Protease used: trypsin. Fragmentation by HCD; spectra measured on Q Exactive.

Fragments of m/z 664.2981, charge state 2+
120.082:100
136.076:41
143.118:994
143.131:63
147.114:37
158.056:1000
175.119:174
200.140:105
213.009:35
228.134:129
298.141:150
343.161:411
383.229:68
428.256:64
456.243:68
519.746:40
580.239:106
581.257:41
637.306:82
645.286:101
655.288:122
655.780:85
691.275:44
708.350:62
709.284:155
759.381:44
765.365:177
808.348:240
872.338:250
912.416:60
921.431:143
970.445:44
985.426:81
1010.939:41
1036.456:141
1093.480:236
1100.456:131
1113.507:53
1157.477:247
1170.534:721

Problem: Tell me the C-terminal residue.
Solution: Arginine, written R.

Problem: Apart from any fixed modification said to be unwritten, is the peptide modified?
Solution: Yes, list carbamidomethylation on the N-terminus and oxidation on M9.

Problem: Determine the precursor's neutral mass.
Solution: It comes to 1326.582 Da, via (m/z − 1.00728) × 2.

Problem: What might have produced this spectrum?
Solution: [Carbamidomethyl]-LGDLYEEEM[Oxidation]R (85%)

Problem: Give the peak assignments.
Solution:
* 136.076 = Imm-Y
* 143.118 = a1
* 175.119 = y1
* 200.140 = a2
* 228.134 = b2
* 343.161 = b3
* 456.243 = b4
* 580.239 = y4
* 645.286 = y5-CH4SO
* 655.288 = p-H2O^2
* 655.780 = p-NH3^2
* 691.275 = y5-H2O
* 709.284 = y5
* 808.348 = y6-CH4SO
* 872.338 = y6
* 921.431 = y7-CH4SO
* 985.426 = y7
* 1036.456 = y8-CH4SO
* 1093.480 = y9-CH4SO
* 1100.456 = y8
* 1157.477 = y9